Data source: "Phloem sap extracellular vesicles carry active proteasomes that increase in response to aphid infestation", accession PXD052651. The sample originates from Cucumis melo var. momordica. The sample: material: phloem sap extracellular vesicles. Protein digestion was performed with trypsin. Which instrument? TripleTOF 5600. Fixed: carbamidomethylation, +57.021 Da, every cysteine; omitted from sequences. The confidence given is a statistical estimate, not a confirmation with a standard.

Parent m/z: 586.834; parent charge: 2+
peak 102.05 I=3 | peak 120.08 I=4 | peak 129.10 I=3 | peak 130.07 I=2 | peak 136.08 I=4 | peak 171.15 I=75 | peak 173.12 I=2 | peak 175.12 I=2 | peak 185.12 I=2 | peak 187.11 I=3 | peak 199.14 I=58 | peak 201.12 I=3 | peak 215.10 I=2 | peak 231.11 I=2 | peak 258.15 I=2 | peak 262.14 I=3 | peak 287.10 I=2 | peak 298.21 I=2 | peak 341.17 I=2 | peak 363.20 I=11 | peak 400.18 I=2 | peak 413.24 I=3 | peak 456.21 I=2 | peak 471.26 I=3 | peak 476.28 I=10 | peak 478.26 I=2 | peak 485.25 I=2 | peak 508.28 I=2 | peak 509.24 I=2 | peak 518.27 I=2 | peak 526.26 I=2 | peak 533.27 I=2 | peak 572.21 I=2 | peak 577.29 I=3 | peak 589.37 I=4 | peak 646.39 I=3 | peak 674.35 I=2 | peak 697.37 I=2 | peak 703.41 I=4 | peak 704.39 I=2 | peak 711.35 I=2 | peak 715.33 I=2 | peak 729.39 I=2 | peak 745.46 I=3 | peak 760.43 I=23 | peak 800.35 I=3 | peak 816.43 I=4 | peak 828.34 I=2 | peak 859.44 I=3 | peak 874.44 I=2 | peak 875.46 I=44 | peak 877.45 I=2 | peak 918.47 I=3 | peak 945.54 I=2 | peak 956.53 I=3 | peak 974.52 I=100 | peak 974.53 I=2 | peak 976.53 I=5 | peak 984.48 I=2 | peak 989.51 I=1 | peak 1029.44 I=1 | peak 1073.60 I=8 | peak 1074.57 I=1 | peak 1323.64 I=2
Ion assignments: 171.15 a2, 175.12 y1, 199.14 b2, 287.10 internal DGN, 298.21 b3, 363.20 y3, 413.24 b4, 476.28 y4, 589.37 y5, 697.37 b7, 703.41 y6, 760.43 y7, 875.46 y8, 956.53 y9-H2O, 974.52 y9, 1073.60 y10
Leading candidate: VVVDGNLITSR (very high, 99%)
Modified residues: none
Intensity explained: 76%
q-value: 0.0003
Precursor neutral mass: 1171.653 Da